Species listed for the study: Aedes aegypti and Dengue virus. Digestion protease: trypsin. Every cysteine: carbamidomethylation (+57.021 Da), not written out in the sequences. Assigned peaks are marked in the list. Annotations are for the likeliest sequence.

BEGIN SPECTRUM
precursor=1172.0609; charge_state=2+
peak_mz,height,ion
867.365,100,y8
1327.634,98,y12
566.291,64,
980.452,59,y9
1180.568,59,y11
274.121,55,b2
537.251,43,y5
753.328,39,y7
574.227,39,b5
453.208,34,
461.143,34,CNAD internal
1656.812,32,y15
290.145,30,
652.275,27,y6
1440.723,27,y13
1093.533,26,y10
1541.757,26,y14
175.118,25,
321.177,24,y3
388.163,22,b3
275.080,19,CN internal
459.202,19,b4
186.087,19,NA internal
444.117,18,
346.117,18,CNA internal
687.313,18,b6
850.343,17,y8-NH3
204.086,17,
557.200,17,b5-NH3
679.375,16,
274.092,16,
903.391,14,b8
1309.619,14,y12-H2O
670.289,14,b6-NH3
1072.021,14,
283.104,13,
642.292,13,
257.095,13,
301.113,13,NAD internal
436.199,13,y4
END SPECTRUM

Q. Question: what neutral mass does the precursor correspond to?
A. 2342.107 Da, obtained as 2 × (m/z − 1.00728).

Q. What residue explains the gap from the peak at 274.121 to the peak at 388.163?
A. The step is 114.042; asparagine (N) has residue mass 114.043 and matches it.

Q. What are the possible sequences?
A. LCNADLDTIFSLINTDTDSSK
ID confidence: good, 90%

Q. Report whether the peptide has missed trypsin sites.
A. None.

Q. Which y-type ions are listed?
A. y3, y4, y5, y6, y7, y8, y9, y10, y11, y12, y13, y14 and y15.

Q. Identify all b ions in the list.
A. b2, b3, b4, b5, b6 and b8.